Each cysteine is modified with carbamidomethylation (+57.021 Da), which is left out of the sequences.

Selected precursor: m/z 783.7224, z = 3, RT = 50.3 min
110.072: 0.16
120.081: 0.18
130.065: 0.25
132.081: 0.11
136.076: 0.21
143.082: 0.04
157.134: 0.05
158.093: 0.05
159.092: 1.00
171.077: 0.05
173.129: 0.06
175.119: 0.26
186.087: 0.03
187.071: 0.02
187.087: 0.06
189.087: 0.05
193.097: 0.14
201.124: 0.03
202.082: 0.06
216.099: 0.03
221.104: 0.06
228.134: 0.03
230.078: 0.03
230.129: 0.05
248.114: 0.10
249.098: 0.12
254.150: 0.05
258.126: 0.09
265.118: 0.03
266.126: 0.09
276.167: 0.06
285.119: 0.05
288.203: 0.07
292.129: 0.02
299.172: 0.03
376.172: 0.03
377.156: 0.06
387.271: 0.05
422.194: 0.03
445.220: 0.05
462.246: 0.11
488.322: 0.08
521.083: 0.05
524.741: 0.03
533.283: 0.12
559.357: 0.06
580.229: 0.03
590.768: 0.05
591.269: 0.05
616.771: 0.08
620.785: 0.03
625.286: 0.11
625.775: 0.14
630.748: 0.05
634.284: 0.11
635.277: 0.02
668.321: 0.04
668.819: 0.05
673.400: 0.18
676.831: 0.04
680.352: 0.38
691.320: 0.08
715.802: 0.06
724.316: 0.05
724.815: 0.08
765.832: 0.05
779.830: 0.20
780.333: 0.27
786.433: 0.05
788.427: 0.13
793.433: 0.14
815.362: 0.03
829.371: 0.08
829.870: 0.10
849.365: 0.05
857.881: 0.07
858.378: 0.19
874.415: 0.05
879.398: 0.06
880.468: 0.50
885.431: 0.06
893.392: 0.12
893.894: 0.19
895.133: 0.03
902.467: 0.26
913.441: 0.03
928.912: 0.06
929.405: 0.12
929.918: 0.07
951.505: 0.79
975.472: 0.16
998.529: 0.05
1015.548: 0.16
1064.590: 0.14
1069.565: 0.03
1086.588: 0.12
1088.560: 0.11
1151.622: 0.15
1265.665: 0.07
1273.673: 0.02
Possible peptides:
1. QHQKGESTSTNSIASIFAWTR | 99%
Chemical formula: C101H157N31O34
Theoretical neutral mass: 2348.1509 Da
Error: -2.4 ppm
Matched intensity: 50%
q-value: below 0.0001
Protein match: Isocitrate dehydrogenase [NADP] (CCNA_02607, A0A0H3C9I5)
Protein's organism: Caulobacter vibrioides
Peak assignments:
ion	m/z
y1+	175.119
y2+	276.167
y3+	462.246
y4+	533.283
y5+	680.352
y6+	793.433
y7+	880.468
y8+	951.505
y9+	1064.590
y10+	1151.622
y11+	1265.665
b2+	266.126
y1-NH3+	158.093
y3-NH3+	445.220
b2-H2O+	248.114
b2-NH3+	249.098
b3-H2O+	376.172
b3-NH3+	377.156
b6-NH3+	691.320
b8-NH3+	879.398
b11-H2O++	590.768
b11-NH3++	591.269
b12-H2O++	634.284
internal ST-H2O	171.077
internal SI-CO	173.129
internal GE	187.071
internal ST	189.087
internal SI	201.124
internal NS	202.082
internal TN	216.099
internal AW-CO	230.129
internal AW	258.126
H immonium	110.072
F immonium	120.081
W immonium	159.092

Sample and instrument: Organism of origin: Caulobacter vibrioides. Recorded for this sample: strain: NA1000 derivative; material: cells; extract: anti-FLAG co-immunoprecipitation after formaldehyde crosslinking. Proteins were subjected to digestion with trypsin. Tandem mass spectra were obtained on Q Exactive Plus by means of HCD fragmentation.